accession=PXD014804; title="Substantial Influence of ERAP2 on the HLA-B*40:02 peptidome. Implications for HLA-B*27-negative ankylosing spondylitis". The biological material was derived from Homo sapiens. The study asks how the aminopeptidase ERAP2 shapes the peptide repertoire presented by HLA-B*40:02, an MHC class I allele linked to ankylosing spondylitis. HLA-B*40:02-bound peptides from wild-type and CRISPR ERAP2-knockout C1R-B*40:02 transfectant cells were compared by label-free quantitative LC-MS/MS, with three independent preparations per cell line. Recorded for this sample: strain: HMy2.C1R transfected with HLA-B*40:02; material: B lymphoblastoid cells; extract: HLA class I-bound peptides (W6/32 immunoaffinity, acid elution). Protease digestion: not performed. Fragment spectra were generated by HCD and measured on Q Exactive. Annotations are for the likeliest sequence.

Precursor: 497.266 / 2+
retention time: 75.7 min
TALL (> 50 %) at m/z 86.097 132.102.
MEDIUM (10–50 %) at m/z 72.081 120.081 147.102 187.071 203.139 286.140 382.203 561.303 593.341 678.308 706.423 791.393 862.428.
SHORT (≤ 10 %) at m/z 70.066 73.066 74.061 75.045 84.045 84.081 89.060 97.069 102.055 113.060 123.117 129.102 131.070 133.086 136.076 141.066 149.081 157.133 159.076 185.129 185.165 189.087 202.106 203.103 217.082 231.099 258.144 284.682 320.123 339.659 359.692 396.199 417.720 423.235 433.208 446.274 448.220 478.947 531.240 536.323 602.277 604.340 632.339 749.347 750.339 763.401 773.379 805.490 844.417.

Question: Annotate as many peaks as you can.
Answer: 74.06 is a1 | 84.05 is imm E-H2O | 84.08 is imm K-NH3 | 86.10 is imm L/I | 102.06 is imm E | 120.08 is imm F | 132.10 is y1 | 185.13 is y2-H2O | 203.10 is a2 | 203.14 is y2 | 231.10 is b2 | 258.14 is internal EK | 320.12 is internal GDF | 339.66 is b6++ | 396.20 is b7++ | 433.21 is internal GDFL | 448.22 is internal KGDF | 531.24 is b5 | 678.31 is b6 | 763.40 is a7 | 773.38 is b7-H2O | 791.39 is b7 | 844.42 is b8-H2O | 862.43 is b8

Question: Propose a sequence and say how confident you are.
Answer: TEKGDFLAL
P(correct): 98%
Another precursor seems to contribute: GEVLGITRF [z=2] - 187.07 is b2 | 286.14 is b3 | 423.24 is y3 | 593.34 is y5 | 706.42 is y6 | 805.49 is y7